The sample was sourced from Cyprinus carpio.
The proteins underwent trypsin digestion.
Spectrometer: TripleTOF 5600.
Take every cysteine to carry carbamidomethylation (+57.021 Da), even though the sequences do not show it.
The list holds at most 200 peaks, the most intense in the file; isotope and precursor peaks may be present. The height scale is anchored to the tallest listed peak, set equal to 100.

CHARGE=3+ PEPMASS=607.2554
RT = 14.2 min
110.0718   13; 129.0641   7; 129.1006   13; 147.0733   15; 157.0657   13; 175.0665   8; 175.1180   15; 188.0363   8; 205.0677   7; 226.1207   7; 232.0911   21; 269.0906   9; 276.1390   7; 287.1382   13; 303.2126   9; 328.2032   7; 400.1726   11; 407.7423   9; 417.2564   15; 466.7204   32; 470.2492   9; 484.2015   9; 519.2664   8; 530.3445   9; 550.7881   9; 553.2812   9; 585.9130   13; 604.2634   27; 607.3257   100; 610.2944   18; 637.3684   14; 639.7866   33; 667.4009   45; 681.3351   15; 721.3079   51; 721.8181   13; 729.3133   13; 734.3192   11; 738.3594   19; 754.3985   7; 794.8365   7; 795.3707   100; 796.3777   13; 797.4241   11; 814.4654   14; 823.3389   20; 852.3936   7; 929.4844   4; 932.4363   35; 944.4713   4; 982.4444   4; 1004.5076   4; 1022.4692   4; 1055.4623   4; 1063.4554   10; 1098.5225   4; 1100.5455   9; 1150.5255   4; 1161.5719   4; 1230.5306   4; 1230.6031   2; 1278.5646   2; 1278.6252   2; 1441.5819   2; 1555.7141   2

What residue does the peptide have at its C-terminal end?
The residue is arginine (R).

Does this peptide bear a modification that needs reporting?
Yes, the following: oxidation on M4.

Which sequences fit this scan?
SSGM[+15.9949]YAGSMHGGAGGYGTR
Posterior probability: 0.99
Alternative assignments: none found

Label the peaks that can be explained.
110.0718 is imm. H, 129.0641 is int. AG, 175.1180 is y1, 232.0911 is b3, 466.7204 is y10(2+), 553.2812 is y5, 604.2634 is y13(2+), 610.2944 is y6, 639.7866 is y14(2+), 681.3351 is y7, 721.3079 is y15(2+), 738.3594 is y8, 794.8365 is y16(2+), 795.3707 is y9, 796.3777 is y9+i, 823.3389 is y17(2+), 932.4363 is y10, 1063.4554 is y11, 1150.5255 is y12, 1278.5646 is y14

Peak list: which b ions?
b3.

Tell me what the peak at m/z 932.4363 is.
That's y10 at m/z 932.4363, in other words the last 10 residues (HGGAGGYGTR), charge 1+.

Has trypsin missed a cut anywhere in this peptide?
Missed cleavages: none.

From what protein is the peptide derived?
Keratin 91 (krt91, A0A8C1PWD6), residues 35 to 53.